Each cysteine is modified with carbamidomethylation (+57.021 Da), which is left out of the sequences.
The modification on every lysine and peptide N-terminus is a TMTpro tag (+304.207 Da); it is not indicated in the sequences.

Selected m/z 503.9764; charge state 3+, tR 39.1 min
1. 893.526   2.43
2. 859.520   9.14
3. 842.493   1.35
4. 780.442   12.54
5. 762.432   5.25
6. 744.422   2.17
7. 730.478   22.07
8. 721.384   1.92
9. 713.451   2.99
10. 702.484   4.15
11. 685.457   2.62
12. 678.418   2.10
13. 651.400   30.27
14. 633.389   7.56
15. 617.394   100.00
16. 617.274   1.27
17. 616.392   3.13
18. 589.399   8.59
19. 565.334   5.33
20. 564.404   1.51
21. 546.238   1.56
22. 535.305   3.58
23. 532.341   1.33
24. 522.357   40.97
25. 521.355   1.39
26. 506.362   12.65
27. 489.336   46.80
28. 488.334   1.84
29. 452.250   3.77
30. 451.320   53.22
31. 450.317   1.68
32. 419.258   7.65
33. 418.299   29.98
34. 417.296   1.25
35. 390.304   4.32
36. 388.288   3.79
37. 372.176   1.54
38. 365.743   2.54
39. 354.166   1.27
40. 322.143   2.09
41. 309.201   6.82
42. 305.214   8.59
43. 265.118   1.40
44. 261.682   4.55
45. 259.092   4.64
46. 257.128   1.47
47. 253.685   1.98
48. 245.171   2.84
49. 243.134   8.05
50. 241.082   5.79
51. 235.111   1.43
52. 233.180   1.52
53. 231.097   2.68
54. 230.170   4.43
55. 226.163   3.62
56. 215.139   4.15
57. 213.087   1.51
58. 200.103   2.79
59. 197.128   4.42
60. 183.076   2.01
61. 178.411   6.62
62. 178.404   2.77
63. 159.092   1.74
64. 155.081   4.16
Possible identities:
  LAQLEEAK (99%)
Mods: only the fixed ones; Calculated monoisotopic mass: 1508.9059 Da; Precursor mass error: +0.9 ppm; Backbone bonds with an ion: 7 of 7; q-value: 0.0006; Taxon: Homo sapiens; Neutral mass: 1508.907 Da; Order taken from the database: none
Peak annotations: 200.103 -> int(AQ) | 215.139 -> int(LE-CO) | 226.163 -> y1 2+ | 231.097 -> int(EE-CO) | 241.082 -> int(EE-H2O) | 243.134 -> int(LE) | 259.092 -> int(EE) | 261.682 -> y2 2+ | 305.214 -> intact tag | 354.166 -> int(LEE-H2O) | 372.176 -> int(LEE) | 390.304 -> a1 | 418.299 -> b1 | 451.320 -> y1 | 489.336 -> b2 | 522.357 -> y2 | 589.399 -> a3 | 617.394 -> b3 | 633.389 -> y3-H2O | 651.400 -> y3 | 702.484 -> a4 | 713.451 -> b4-NH3 | 730.478 -> b4 | 762.432 -> y4-H2O | 780.442 -> y4 | 842.493 -> b5-NH3 | 859.520 -> b5 | 893.526 -> y5

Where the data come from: The sample was sourced from Homo sapiens. Sample details: strain: HCT116; material: cell lysate; extract: soluble fraction after 48-58 °C heat gradient; multiplexed treatments: water control, O-acetyl-ADP-ribose, ADP-ribose, nicotinamide, NAD, AMP (1 mM each). Protease for the digest: trypsin. Instrument: Orbitrap Fusion Lumos; fragmentation: HCD.